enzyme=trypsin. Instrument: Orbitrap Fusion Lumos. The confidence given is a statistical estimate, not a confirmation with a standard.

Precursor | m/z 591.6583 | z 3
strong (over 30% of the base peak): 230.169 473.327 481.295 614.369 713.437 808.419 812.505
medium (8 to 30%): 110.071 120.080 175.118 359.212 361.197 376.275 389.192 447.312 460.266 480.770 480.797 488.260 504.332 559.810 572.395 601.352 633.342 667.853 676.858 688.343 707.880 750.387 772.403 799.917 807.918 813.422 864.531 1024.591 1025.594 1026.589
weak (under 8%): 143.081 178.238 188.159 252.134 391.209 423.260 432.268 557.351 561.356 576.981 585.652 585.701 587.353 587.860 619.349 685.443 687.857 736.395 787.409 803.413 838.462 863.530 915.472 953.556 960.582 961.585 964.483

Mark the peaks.
120.080 Imm-F | 175.118 y1 | 230.169 whole tag | 359.212 b1 | 423.260 b3++ | 480.770 b4++ | 559.810 b6++ | 585.652 precursor-H2O+++ | 633.342 b7++ | 667.853 b8-H2O++ | 676.858 b8++ | 707.880 y10++ | 750.387 b9++ | 799.917 b10++ | 813.422 y7

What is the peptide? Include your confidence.
(+229.16)-EK(+229.16)EDGTFSFVR - confident, 99%
Further peaks fit a co-eluting peptide: (+229.16)-EVVGVVPPGHVPK(+229.16), charge 3, m/z 591.37; its peaks: 376.275 y1 | 473.327 y2 | 557.351 b3 | 572.395 y3 | 614.369 b4 | 713.437 b5 | 812.505 b6 | 863.530 y6 | 960.582 y7